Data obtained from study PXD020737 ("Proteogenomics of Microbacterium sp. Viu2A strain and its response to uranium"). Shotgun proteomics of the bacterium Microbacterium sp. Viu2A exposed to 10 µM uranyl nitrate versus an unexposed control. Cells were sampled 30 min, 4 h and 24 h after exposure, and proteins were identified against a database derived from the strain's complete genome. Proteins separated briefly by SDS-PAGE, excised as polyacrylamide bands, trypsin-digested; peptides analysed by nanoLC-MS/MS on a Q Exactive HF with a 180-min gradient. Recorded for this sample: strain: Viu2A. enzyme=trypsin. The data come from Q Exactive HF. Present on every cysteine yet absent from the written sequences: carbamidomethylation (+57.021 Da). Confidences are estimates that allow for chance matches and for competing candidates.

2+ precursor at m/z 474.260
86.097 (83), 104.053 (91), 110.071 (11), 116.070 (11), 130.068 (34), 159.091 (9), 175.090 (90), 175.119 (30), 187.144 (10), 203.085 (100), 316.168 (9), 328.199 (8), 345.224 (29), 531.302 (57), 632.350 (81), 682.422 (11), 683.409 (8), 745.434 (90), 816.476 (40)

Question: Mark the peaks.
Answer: [(175.119, "y1 +R"), (345.224, "y3 +GI"), (531.302, "y4 +W"), (632.350, "y5 +T"), (745.434, "y6 +L"), (816.476, "y7 +A"), (203.085, "b2 +MA"), (316.168, "b3 +L"), (328.199, "y3-NH3"), (175.090, "a2"), (86.097, "immonium L/I"), (104.053, "immonium M"), (159.091, "immonium W")]

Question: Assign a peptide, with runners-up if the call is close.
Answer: MALTWGIR
Confidence: 99%

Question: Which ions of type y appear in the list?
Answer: y1, y3, y4, y5, y6 and y7.

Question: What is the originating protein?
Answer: Pyruvate kinase (MLI01_18740, A0A4Y4B869, Microbacterium maritypicum), residues 405 to 412 (not unique: other genes encoding it, 1).

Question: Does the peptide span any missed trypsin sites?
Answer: Missed cleavages: none.

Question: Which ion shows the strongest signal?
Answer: At m/z 203.085: b2, corresponding to the first 2 residues (MA), charge 1+.